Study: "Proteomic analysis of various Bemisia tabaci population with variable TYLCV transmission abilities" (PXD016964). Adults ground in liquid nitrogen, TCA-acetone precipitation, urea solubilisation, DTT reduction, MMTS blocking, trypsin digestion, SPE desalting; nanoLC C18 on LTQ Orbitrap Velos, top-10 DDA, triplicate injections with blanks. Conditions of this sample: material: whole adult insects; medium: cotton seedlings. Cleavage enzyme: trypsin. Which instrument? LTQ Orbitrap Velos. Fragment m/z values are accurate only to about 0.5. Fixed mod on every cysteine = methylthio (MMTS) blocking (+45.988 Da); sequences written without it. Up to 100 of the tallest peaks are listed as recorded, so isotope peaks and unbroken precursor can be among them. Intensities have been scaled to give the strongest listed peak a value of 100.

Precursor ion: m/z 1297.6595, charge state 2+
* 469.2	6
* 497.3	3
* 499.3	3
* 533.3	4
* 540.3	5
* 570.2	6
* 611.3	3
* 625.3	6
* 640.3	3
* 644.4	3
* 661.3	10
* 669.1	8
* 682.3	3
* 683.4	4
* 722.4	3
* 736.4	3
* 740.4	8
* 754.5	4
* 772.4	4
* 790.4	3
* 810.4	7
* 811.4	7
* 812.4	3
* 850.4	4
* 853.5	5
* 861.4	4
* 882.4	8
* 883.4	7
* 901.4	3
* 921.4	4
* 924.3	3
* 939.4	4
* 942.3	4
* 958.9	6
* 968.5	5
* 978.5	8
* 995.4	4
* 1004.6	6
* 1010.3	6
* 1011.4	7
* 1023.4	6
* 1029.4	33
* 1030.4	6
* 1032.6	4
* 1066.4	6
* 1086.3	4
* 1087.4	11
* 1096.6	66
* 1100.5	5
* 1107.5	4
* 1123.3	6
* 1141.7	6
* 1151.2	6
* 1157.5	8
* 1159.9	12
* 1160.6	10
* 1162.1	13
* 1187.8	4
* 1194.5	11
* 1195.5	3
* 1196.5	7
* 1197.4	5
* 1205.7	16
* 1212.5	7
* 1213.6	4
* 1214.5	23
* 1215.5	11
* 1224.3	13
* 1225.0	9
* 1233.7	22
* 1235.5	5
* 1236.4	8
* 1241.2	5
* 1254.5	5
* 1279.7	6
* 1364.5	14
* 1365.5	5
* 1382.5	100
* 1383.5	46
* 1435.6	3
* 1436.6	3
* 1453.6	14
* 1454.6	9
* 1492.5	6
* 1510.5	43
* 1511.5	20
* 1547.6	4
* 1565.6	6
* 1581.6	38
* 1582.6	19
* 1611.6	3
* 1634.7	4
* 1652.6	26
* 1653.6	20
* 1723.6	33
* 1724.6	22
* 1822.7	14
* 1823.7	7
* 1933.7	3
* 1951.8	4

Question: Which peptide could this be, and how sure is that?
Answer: LASMPSGGAVAAAGAPAGGAPAAEKKEEK [0.99]

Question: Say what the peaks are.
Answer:
- y5, 661.3
- y6, 790.4
- y9, 1029.4
- y10, 1100.5
- y11, 1157.5
- y12, 1214.5
- y14, 1382.5
- y15, 1453.6
- y16, 1510.5
- y17, 1581.6
- y18, 1652.6
- y19, 1723.6
- y20, 1822.7
- y25²⁺, 1096.6
- y26²⁺, 1162.1
- y27²⁺, 1205.7
- b11, 942.3
- b15, 1212.5
- b20, 1565.6
- b24, 1933.7
- b27²⁺, 1159.9
- b28²⁺, 1224.3
- y9-H2O, 1011.4
- y14-H2O, 1364.5
- y15-H2O, 1435.6
- y16-H2O, 1492.5
- y25-H2O²⁺, 1087.4
- b11-H2O, 924.3
- b13-H2O, 1066.4
- b14-H2O, 1123.3
- b15-H2O, 1194.5
- b20-H2O, 1547.6
- y9 iso1, 1030.4
- b15-H2O iso1, 1195.5
- b15 iso1, 1213.6
- y12 iso1, 1215.5
- y14 iso1, 1383.5
- y15 iso1, 1454.6
- y16 iso1, 1511.5
- y17 iso1, 1582.6
- y18 iso1, 1653.6
- y19 iso1, 1724.6
- y20 iso1, 1823.7

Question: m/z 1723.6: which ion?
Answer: That's y19 at m/z 1723.6, in other words the last 19 residues (AAAGAPAGGAPAAEKKEEK), charge 1+.

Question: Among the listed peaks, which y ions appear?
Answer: y5, y6, y9, y10, y11, y12, y14, y15, y16, y17, y18, y19, y20, y25, y26 and y27.

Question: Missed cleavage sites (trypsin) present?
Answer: The number of missed sites is 2: after K25 and K26.

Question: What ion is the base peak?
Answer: The ion y14 accounts for m/z 1382.5: the last 14 residues (PAGGAPAAEKKEEK), charge 1+.